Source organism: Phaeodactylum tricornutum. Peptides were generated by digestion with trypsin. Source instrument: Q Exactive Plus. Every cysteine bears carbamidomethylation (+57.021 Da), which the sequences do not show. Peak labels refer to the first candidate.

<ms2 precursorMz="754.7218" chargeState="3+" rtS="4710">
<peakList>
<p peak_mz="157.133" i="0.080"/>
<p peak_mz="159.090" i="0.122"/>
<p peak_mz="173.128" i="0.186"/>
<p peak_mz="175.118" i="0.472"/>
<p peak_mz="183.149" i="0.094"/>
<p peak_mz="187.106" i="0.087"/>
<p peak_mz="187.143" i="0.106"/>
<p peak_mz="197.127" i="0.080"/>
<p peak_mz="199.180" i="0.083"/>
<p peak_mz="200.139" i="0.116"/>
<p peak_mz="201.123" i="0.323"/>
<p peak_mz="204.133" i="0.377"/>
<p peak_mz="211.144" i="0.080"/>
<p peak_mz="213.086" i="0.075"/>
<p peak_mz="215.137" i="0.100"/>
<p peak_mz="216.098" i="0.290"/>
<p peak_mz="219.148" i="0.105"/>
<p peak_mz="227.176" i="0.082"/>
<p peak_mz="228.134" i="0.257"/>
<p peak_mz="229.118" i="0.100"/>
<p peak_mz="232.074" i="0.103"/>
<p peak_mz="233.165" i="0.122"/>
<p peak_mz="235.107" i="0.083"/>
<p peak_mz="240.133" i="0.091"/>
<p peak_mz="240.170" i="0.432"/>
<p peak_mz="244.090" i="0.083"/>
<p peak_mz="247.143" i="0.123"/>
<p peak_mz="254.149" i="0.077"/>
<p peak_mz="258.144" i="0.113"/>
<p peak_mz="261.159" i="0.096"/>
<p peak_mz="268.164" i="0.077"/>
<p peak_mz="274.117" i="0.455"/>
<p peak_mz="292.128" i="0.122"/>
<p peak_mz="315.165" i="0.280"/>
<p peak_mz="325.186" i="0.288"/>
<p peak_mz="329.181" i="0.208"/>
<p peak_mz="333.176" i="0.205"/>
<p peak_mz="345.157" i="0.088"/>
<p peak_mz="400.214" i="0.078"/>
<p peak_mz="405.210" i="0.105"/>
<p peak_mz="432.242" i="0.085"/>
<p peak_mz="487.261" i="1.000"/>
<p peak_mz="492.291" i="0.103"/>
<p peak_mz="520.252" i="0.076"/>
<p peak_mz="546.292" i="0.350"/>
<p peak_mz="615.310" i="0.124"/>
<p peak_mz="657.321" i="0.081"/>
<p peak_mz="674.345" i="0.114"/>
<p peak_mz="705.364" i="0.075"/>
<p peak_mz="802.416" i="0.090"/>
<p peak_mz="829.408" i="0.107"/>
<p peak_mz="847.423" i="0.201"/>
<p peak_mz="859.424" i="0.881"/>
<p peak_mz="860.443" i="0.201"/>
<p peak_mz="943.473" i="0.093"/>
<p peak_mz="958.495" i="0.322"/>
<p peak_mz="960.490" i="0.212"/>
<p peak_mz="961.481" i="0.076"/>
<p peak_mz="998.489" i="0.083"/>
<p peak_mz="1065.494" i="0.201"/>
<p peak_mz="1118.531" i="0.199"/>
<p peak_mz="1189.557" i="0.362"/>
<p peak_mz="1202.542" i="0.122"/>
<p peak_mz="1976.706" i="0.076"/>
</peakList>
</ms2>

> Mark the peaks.
204.133: y2 | 333.176: y3 | 432.242: y4 | 546.292: y5 | 674.345: y6 | 802.416: y7 | 859.424: y8 | 958.495: y9 | 1118.531: y10 | 1189.557: y11 | 292.128: b3 | 405.210: b4 | 847.423: b8 | 187.106: y2-NH3 | 315.165: y3-H2O | 657.321: y6-NH3 | 274.117: b3-H2O | 615.310: b6-NH3 | 829.408: b8-H2O | 943.473: b9-NH3 | 329.181: internal-ISQ | 345.157: internal-IAC

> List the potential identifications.
  GSFINISQIIACVGQQNVEGK, firm

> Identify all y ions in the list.
y2, y3, y4, y5, y6, y7, y8, y9, y10 and y11.

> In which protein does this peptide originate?
DNA-directed RNA polymerase (RPB1, B2KXL6), residues 286 to 306.

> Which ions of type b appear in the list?
b3, b4 and b8.